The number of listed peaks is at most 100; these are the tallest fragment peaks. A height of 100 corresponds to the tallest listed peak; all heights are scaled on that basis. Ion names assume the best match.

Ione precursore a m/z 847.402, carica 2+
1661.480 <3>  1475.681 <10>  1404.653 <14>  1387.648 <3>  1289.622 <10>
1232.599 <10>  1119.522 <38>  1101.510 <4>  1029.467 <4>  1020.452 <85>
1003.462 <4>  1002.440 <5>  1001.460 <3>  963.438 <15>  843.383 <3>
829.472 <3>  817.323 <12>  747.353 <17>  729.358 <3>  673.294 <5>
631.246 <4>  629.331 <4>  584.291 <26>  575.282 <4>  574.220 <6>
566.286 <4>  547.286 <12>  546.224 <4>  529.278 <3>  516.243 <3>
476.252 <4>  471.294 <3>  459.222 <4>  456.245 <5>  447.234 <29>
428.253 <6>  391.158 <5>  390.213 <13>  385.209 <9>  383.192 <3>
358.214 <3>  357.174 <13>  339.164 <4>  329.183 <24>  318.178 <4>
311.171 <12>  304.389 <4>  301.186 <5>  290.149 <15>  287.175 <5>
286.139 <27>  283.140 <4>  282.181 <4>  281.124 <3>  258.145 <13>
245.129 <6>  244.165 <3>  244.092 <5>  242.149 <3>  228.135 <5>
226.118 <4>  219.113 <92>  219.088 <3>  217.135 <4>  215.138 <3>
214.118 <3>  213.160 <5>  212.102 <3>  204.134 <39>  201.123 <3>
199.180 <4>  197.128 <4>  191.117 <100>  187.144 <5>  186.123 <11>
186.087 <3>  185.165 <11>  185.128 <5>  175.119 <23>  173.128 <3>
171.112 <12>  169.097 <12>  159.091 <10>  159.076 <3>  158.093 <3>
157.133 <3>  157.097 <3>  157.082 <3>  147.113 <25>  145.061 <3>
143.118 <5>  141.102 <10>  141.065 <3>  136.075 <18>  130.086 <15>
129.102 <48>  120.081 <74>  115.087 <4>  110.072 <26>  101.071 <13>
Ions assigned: 110.07 (imm. H), 120.08 (imm. F), 129.10 (y1-H2O), 130.09 (y1-NH3), 136.08 (imm. Y), 143.12 (GL-CO internal), 145.06 (GS internal), 147.11 (y1), 157.10 (VG internal), 159.09 (imm. W), 171.11 (GL internal), 185.17 (LV-CO internal), 186.12 (y2-H2O), 191.12 (a2), 204.13 (y2), 213.16 (LV internal), 219.11 (b2), 244.09 (ADG internal), 286.14 (DGL internal), 290.15 (b3), 357.17 (ADGL internal), 385.21 (DGLV internal), 390.21 (y3), 391.16 (FADG internal), 447.23 (y4), 547.29 (a6), 575.28 (b6), 584.29 (y5), 747.35 (y6), 963.44 (y8), 1002.44 (y9-H2O), 1020.45 (y9), 1101.51 (y10-H2O), 1119.52 (y10), 1232.60 (y11), 1289.62 (y12), 1404.65 (y13), 1475.68 (y14)
Candidate: AFADGLVGSEYHGWGK (very high)
Modifications: none
Elemental formula: C78H108N20O23
Monoisotopic mass: 1692.7896 Da
Explained intensity: 73%
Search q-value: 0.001
Neutral mass: 1692.789 Da
Residues the ladder does not order: A1-F2, S9-E10

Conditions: The sample comes from Prorocentrum donghaiense. Sample details: material: cells (field phytoplankton); setting: coastal sea, dinoflagellate bloom area; extract: tryptic peptides, high-pH reversed-phase fraction. The peptides result from digestion with trypsin. Fragment spectra were generated by HCD and measured on Q Exactive HF.